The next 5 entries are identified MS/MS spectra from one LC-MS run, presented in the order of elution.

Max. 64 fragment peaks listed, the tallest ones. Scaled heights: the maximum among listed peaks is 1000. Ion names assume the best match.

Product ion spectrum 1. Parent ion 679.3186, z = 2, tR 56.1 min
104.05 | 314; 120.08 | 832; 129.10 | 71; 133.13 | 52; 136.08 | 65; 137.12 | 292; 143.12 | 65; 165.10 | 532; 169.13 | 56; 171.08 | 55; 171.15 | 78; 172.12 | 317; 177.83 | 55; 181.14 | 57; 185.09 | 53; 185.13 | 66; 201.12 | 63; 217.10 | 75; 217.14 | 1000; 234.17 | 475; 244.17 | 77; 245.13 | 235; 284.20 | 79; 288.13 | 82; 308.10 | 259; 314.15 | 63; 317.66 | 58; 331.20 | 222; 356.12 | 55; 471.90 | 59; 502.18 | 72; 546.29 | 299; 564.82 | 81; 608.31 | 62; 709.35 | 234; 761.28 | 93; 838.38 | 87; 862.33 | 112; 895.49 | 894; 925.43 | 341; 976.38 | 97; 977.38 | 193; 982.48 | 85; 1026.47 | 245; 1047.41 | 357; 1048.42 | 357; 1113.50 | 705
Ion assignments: 244.17 [y2]; 331.20 [y3]; 546.29 [y5]; 709.35 [y6]; 925.43 [y8]; 1026.47 [y9]; 1113.50 [y10]; 245.13 [b2]; 129.10 [y1-H2O]; 314.15 [b3-H2O]; 217.14 [a2]; 104.05 [imm M]; 136.08 [imm Y]
Putative peptide: MLSTSEYSQSPK (99%)
Modified residues: none
Bond coverage: 7 of 11

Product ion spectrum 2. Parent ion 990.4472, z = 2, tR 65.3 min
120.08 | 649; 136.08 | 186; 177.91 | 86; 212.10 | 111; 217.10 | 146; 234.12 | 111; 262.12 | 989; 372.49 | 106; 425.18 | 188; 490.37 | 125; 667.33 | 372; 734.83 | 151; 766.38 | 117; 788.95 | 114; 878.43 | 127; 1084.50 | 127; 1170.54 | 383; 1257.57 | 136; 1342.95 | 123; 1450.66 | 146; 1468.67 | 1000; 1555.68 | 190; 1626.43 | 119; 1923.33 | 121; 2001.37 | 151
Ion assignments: 667.33 [y7]; 766.38 [y8]; 1170.54 [y12]; 1257.57 [y13]; 1468.67 [y15]; 734.83 [y15 2+]; 1555.68 [y16]; 262.12 [b2]; 425.18 [b3]; 1450.66 [y15-H2O]; 234.12 [a2]; 212.10 [internal-PN]; 120.08 [imm F]; 136.08 [imm Y]
Putative peptide: FNYSPNSSTSEVSSTSASK (90%)
Modified residues: none
Bond coverage: 7 of 18

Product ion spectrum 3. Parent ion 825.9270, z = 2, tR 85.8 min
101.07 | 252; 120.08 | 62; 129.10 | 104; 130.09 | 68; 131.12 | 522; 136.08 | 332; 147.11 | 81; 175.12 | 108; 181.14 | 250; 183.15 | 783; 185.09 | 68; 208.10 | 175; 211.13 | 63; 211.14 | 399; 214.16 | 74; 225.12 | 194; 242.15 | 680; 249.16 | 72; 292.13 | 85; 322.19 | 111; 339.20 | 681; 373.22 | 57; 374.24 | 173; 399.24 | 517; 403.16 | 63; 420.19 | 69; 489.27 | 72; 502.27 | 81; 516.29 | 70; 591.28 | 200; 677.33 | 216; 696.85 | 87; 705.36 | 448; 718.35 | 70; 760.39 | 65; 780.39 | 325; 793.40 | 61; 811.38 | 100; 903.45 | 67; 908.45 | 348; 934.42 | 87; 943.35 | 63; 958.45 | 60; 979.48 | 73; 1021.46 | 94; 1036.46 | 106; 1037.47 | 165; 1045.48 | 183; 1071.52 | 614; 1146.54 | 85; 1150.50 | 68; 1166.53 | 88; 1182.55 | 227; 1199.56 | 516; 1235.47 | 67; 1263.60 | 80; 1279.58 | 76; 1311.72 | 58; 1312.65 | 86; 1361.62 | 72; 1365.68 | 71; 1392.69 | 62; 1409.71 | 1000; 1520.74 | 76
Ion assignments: 147.11 [y1]; 374.24 [y3]; 489.27 [y4]; 780.39 [y6]; 908.45 [y7]; 1071.52 [y8]; 1199.56 [y9]; 1312.65 [y10]; 1409.71 [y11]; 705.36 [y11 2+]; 242.15 [b2]; 339.20 [b3]; 129.10 [y1-H2O]; 130.09 [y1-NH3]; 1182.55 [y9-NH3]; 591.28 [y9-H2O 2+]; 1392.69 [y11-NH3]; 696.85 [y11-NH3 2+]; 1520.74 [y12-NH3]; 225.12 [b2-NH3]; 214.16 [a2]; 183.15 [internal-PI-CO]; 211.14 [internal-PI]; 292.13 [internal-QY]; 502.27 [internal-PIQY]; 101.07 [imm Q]; 136.08 [imm Y]
Putative peptide: LQPIQYQYQDNIK (99%)
Modified residues: none
Bond coverage: 9 of 12

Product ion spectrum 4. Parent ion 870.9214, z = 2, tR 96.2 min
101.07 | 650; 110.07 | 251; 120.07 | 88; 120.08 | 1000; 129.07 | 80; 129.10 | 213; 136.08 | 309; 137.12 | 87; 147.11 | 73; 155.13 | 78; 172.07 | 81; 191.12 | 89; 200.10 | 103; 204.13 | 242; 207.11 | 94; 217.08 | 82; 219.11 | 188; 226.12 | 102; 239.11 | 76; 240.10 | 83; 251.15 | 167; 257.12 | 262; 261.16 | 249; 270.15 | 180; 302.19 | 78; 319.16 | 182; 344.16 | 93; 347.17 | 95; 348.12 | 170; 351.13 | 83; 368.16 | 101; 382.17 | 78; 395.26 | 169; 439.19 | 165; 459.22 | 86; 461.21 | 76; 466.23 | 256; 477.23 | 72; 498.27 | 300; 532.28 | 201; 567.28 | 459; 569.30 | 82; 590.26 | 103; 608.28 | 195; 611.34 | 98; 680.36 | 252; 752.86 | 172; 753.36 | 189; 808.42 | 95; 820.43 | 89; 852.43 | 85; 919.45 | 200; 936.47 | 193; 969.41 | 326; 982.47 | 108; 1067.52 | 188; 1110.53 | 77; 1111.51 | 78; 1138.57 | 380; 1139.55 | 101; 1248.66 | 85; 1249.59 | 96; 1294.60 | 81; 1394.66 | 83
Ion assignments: 147.11 [y1]; 204.13 [y2]; 319.16 [y3]; 466.23 [y4]; 567.28 [y5]; 680.36 [y6]; 808.42 [y7]; 1067.52 [y9]; 1138.57 [y10]; 1394.66 [y12]; 219.11 [b2]; 347.17 [b3]; 129.10 [y1-H2O]; 919.45 [y8-NH3]; 1249.59 [y11-NH3]; 752.86 [y13-H2O 2+]; 191.12 [a2]; 200.10 [internal-AQ]; 257.12 [internal-QQ]; 477.23 [internal-LTFD]; 101.07 [imm Q]; 120.08 [imm F]; 753.36 [y13-H2O 2+ iso1]
Putative peptide: FAQQQAMQQLTFDGK (99%)
Modified residues: none
Bond coverage: 11 of 14

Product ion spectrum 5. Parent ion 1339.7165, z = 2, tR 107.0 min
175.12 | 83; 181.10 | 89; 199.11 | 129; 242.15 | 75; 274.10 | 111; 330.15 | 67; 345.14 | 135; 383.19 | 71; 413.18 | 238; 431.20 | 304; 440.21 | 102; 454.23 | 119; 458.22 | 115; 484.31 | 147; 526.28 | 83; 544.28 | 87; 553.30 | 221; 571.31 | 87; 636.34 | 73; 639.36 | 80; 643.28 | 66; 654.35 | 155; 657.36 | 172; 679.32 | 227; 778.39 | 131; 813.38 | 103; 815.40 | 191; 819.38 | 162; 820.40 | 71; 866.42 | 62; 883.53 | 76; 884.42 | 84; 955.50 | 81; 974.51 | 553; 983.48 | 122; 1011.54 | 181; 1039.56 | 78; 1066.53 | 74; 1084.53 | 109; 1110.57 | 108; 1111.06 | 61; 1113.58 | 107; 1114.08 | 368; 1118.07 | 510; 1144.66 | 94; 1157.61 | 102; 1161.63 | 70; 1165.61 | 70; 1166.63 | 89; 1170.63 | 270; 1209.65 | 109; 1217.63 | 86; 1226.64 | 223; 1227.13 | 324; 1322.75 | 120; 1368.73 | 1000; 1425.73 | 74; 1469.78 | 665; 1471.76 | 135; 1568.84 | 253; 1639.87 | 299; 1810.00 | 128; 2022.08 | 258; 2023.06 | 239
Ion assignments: 175.12 [y1]; 679.32 [y6]; 778.39 [y7]; 974.51 [y9]; 1170.63 [y11]; 1368.73 [y13]; 1469.78 [y14]; 1568.84 [y15]; 1639.87 [y16]; 1810.00 [y18]; 2022.08 [y20]; 1011.54 [y20 2+]; 1226.64 [y24 2+]; 657.36 [b6]; 1039.56 [b10]; 1110.57 [b11]; 1209.65 [b12]; 1217.63 [y24-H2O 2+]; 639.36 [b6-H2O]; 181.10 [internal-PT-H2O]; 199.11 [internal-PT]; 242.15 [internal-GLA]; 330.15 [internal-PTM]; 383.19 [internal-PDGL]; 431.20 [internal-PTMT]; 454.23 [internal-PDGLA]; 553.30 [internal-PDGLAV]; 643.28 [internal-PTMTPD]
Putative peptide: LLPTMTPDGLAVTPTPVPVVGSQMTR (90%)
Modified residues: none
Bond coverage: 12 of 25

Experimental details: The sample was taken from Homo sapiens. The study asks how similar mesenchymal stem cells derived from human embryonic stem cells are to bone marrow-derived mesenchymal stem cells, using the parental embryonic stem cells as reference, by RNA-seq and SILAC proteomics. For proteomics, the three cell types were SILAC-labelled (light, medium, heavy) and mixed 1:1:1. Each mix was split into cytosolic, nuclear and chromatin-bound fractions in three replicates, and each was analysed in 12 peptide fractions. Conditions of this sample: material: cultured cells; method: SILAC triplex (light, medium, heavy), Q Exactive HCD DDA; mixed cell types: embryonic stem cells, embryonic stem cell-derived MSC, bone marrow-derived MSC; extract: nuclear protein fraction; fraction: 5. The peptide ions were fragmented by HCD.